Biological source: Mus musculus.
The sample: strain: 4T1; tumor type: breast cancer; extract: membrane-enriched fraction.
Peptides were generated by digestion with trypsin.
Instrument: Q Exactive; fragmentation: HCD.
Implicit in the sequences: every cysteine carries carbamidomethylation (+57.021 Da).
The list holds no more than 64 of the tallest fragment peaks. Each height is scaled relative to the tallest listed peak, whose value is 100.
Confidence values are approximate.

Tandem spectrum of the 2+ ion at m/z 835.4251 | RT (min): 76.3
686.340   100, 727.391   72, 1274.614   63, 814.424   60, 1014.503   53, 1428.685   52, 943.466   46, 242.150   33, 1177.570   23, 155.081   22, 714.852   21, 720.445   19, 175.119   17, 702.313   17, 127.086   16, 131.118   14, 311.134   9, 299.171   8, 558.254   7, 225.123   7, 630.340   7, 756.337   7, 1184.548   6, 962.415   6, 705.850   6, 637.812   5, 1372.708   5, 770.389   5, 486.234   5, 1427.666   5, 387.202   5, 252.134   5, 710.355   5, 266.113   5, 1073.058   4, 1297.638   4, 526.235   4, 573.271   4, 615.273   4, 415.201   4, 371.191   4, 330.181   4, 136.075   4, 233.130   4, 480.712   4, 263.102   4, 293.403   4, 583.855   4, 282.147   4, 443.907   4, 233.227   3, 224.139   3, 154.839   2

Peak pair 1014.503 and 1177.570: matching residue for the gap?
Taking the difference yields 163.067, in agreement with tyrosine (Y), residue mass 163.063.

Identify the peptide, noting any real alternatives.
LQGPPYAESPPCVVR
Confidence: firm

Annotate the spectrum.
175.119 y1 | 630.340 y5 | 814.424 y7 | 1014.503 y9 | 1177.570 y10 | 1274.614 y11 | 637.812 y11 2+ | 686.340 y12 2+ | 1428.685 y13 | 714.852 y13 2+ | 242.150 b2 | 299.171 b3 | 705.850 y13-H2O 2+ | 224.139 b2-H2O | 225.123 b2-NH3 | 282.147 b3-NH3 | 710.355 b7-NH3 | 127.086 int(GP-CO) | 155.081 int(GP) | 252.134 int(GPP) | 558.254 int(PPYAE) | 136.075 imm(Y)

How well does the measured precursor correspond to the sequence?
The mass error is +3.8 ppm, as the calculated m/z is 835.4220.